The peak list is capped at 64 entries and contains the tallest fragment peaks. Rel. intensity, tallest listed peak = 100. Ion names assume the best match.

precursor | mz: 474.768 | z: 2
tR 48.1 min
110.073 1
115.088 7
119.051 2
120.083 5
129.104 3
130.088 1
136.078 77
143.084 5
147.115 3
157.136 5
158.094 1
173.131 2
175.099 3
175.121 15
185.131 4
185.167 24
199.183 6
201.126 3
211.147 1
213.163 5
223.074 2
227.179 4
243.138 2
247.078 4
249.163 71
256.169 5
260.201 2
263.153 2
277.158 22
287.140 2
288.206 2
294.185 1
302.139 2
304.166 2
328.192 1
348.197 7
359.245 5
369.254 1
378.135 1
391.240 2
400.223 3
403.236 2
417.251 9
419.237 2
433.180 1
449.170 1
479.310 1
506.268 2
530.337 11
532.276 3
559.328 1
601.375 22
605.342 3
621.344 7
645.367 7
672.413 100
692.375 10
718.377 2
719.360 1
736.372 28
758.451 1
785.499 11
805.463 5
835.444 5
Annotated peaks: 175.121 is y1 +R, 288.206 is y2 +I, 359.245 is y3 +A, 621.344 is y5 +FD, 736.372 is y6 +D, 835.444 is y7 +V, 213.163 is b2 +LV, 328.192 is b3 +D, 158.094 is y1-NH3, 185.167 is a2, 120.083 is immonium F
Peptide matches:
  LVDFDAIR: secure, 99%
PTMs: none; Chemical formula: C43H69N11O13; Share of listed intensity explained: 18%; Bonds covered: 6 of 7; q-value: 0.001
Another precursor seems to contribute: AALSVDMLK, 2+, precursor 474.27. Ions: 143.084 is b2, 147.115 is y1, 256.169 is b3, 260.201 is y2, 391.240 is y3, 506.268 is y4, 605.342 is y5, 692.375 is y6, 805.463 is y7

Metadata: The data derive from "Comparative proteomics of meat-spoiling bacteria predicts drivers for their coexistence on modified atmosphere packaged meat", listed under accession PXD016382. Sample conditions: material: bacterial cells; medium: meat simulation medium; time: exponential growth phase. Digest: trypsin. The instrument in this experiment was Q Exactive HF-X; ions were fragmented by HCD.